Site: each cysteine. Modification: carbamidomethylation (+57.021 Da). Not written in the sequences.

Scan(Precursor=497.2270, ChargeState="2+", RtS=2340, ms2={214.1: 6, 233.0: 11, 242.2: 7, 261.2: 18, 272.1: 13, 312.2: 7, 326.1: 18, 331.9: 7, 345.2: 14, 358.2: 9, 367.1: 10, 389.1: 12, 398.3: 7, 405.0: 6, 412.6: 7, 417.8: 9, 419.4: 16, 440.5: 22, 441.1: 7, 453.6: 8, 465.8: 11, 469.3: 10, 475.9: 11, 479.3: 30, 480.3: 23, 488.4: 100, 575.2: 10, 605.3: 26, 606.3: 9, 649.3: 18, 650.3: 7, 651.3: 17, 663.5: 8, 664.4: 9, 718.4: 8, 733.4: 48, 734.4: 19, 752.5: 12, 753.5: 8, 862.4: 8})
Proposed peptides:
* MEQGEFPR (prob. 99%)
Mods: none; Formula: C42H64N12O14S; Monoisotopic mass: 992.4386 Da; Precursor error: +0.9 ppm; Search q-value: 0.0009; Source protein: Acyl-CoA dehydrogenase (HNR31_001212, A0A7V9Z5I2); Protein positions: 31-38; Residues whose order the peaks leave open: G4-E5, P7-R8
Peak identities:
233.0	a2
261.2	b2
272.1	y2
389.1	b3
488.4	parent-H2O++
575.2	b5
605.3	y5
606.3	y5 13C
733.4	y6
734.4	y6 13C
862.4	y7

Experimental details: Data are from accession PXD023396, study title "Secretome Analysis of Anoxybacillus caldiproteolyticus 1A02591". The sample was sourced from Thermaerobacillus caldiproteolyticus. Sample conditions: strain: 1A02591; material: culture supernatant (secretome); medium: casein medium (0.3% casein, 0.2% yeast extract, artificial seawater, pH 7.5); time: 12 h growth at 55°C; extract: TCA/acetone precipitated proteins, trypsin digest; genome: JAEILW000000000. Protease: trypsin. Instrument and fragmentation method: LTQ Orbitrap Elite, CID. MS2 resolution: low (0.5 m/z tolerance).